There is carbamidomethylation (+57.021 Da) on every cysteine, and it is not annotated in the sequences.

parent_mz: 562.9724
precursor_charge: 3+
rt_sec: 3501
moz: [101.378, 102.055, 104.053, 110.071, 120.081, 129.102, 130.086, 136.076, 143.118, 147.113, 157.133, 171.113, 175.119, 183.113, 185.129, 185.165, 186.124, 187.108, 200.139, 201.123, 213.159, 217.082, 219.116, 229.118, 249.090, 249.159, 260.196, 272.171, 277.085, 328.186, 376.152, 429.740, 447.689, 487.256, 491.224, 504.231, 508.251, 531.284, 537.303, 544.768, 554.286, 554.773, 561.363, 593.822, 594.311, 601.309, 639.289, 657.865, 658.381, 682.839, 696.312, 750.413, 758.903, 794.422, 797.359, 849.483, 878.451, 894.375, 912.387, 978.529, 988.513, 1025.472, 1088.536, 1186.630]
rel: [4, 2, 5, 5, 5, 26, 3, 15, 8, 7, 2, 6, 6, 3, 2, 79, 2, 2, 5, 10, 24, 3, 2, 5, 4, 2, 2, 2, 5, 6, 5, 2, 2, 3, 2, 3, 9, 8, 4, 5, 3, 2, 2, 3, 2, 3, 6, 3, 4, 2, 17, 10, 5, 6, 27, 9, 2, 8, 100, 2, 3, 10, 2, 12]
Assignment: VAMAKPENADVTISLK (confidence 90%)
Elemental formula: C73H127N19O24S; Cleavages seen: 7 of 15; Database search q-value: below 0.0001; Neutral mass: 1685.895 Da
Identified fragments:
102.055: imm(E)
104.053: imm(M)
129.102: y1-H2O
130.086: y1-NH3
143.118: a2
147.113: y1
171.113: b2
260.196: y2
554.773: b11-H2O²⁺
561.363: y5
593.822: y11²⁺
657.865: y12²⁺
758.903: y14²⁺
794.422: y15²⁺
1186.630: y11
Probably co-isolated: VIDTGMGFER, 2+, precursor 562.77. Ions: y1 175.119, b2 213.159, b3 328.186, y4 508.251, y5 639.289, y6 696.312, y7 797.359, y8 912.387, y9 1025.472

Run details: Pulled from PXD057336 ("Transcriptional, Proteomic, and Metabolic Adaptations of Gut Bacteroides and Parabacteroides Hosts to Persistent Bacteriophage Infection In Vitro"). Protease used: trypsin. Fragment spectra were generated by HCD and measured on Orbitrap Exploris 480.